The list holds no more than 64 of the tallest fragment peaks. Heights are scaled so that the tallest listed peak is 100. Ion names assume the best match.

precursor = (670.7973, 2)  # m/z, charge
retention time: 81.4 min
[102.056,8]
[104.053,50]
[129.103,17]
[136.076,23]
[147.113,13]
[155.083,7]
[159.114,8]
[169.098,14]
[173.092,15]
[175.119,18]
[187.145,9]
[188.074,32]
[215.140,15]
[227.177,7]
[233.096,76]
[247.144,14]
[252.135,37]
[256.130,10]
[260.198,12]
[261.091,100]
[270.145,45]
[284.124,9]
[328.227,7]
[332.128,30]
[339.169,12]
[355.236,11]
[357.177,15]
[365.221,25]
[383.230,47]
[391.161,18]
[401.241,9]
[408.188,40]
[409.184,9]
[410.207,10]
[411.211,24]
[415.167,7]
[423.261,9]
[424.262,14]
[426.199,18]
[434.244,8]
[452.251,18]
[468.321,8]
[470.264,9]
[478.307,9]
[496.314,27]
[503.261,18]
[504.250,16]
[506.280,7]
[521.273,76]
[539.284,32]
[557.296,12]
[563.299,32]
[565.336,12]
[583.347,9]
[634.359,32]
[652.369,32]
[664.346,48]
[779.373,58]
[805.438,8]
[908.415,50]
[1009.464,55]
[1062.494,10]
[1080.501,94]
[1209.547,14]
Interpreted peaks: 102.056: imm. E, 104.053: imm. M, 155.083: internal AT-H2O, 173.092: internal AT, 175.119: y1+, 233.096: a2+, 261.091: b2+, 332.128: b3+, 415.167: b4-H2O+, 506.280: y4+, 563.299: y5+, 664.346: y6+, 779.373: y7+, 908.415: y8+, 1009.464: y9+, 1062.494: y10-H2O+, 1080.501: y10+, 1209.547: y11+
Matches:
1. MEATEDTGSMLR [0.99]
Formula: C52H89N15O22S2
Error: +3.9 ppm
Explained intensity: 44%
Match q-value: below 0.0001
Protein: Uncharacterized protein (8030474K03Rik, Q8BZY1)
Residues: 121-132
Taxon: Mus musculus
Precursor neutral mass: 1339.580 Da

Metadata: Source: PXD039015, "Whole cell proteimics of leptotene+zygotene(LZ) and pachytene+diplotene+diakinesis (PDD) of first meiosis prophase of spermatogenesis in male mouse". Organism: Mus musculus. The proteins had been digested by trypsin. Instrument: Q Exactive Plus; fragmentation: HCD.